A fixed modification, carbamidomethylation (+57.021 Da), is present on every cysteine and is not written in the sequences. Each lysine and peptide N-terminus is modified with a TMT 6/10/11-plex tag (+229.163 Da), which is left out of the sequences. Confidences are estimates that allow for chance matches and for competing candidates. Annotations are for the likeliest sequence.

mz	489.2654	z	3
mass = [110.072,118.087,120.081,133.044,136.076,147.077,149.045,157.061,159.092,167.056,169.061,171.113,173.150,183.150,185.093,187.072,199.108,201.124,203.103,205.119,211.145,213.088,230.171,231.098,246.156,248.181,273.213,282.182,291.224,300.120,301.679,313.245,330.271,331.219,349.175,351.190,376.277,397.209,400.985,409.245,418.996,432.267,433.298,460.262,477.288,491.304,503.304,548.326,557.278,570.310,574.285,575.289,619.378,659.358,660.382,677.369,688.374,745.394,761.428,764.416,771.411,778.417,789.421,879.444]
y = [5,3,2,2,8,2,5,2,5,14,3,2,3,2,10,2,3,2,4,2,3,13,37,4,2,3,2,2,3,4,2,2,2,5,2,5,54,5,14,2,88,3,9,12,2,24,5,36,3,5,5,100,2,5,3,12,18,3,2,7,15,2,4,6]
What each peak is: y1 +K = 376.277; y2 +N[Deamidated] = 491.304; y2^2+ = 246.156; y3 +G = 548.326; y4 +E = 677.369; y5 +T = 778.417; b1 +T = 331.219; b2 +E = 460.262; b3 +D = 575.289; b4 +L = 688.374; b5 +T = 789.421; y4-H2O = 659.358; b3-H2O = 557.278; b5-H2O = 771.411; a2 = 432.267; a4 = 660.382; a5 = 761.428; EG-H2O internal = 169.061; EG internal = 187.072; TE-CO internal = 203.103; TE-H2O internal = 213.088; TE internal = 231.098; intact tag = 230.171
Candidates, best first: {"TEDLTEGN[Deamidated]K": "almost certain"}
Modified residues: deamidation on N8
Elemental formula: C56[13C]8H106N12[15N]2O24
Monoisotopic mass: 1464.7713 Da
Intensity explained: 59%
Species: Mus musculus
Order not fixed by the main ion series: none

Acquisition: The sample material stems from Mus musculus. The sample: strain: C57BL/6J; material: pancreatic islets.